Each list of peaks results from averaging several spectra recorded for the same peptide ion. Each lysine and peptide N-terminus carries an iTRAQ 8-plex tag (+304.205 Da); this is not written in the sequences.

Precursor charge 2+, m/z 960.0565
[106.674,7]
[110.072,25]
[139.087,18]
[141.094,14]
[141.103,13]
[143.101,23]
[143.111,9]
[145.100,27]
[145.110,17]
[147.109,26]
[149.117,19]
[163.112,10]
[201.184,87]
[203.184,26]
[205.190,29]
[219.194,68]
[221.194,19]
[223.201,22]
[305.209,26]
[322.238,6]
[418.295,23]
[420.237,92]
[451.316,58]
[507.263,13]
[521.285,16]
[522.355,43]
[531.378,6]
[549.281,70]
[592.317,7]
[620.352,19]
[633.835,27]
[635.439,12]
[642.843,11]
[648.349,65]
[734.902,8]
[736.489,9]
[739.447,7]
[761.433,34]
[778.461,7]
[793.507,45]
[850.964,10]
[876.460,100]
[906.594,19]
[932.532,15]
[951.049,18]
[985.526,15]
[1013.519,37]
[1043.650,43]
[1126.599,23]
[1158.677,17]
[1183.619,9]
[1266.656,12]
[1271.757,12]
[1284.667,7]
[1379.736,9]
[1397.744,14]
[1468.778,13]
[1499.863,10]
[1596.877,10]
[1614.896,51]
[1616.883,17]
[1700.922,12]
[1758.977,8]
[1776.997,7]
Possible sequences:
#1 DEVIDHLGTIAK (prob. 99%)
Elemental formula: C71[13C]14H143N21[15N]2O26
Calculated monoisotopic mass: 1918.0985 Da
Matched intensity: 60%
Species: Escherichia coli
Residues whose order the peaks leave open: none
Labelled peaks:
[106.674,7] [unassigned]
[110.072,25] [Imm-H]
[139.087,18] [unassigned]
[141.094,14] [unassigned]
[141.103,13] [unassigned]
[143.101,23] [unassigned]
[143.111,9] [unassigned]
[145.100,27] [unassigned]
[145.110,17] [unassigned]
[147.109,26] [unassigned]
[149.117,19] [unassigned]
[163.112,10] [unassigned]
[201.184,87] [unassigned]
[203.184,26] [unassigned]
[205.190,29] [unassigned]
[219.194,68] [unassigned]
[221.194,19] [unassigned]
[223.201,22] [unassigned]
[305.209,26] [cleaved tag]
[322.238,6] [unassigned]
[418.295,23] [unassigned]
[420.237,92] [b1]
[451.316,58] [y1]
[507.263,13] [b6^2+]
[521.285,16] [a2]
[522.355,43] [y2]
[531.378,6] [unassigned]
[549.281,70] [b2]
[592.317,7] [b8^2+]
[620.352,19] [a3]
[633.835,27] [b9-18^2+]
[635.439,12] [y3]
[642.843,11] [b9^2+]
[648.349,65] [b3]
[734.902,8] [b11^2+]
[736.489,9] [y4]
[739.447,7] [unassigned]
[761.433,34] [b4]
[778.461,7] [unassigned]
[793.507,45] [y5]
[850.964,10] [unassigned]
[876.460,100] [b5]
[906.594,19] [y6]
[932.532,15] [unassigned]
[951.049,18] [p-18^2+]
[985.526,15] [a6]
[1013.519,37] [b6]
[1043.650,43] [y7]
[1126.599,23] [b7]
[1158.677,17] [y8]
[1183.619,9] [b8]
[1266.656,12] [b9-18]
[1271.757,12] [y9]
[1284.667,7] [b9]
[1379.736,9] [b10-18]
[1397.744,14] [b10]
[1468.778,13] [b11]
[1499.863,10] [y11]
[1596.877,10] [unassigned]
[1614.896,51] [unassigned]
[1616.883,17] [unassigned]
[1700.922,12] [unassigned]
[1758.977,8] [unassigned]
[1776.997,7] [unassigned]

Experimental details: The specimen is from Escherichia coli. The fragmentation method was HCD.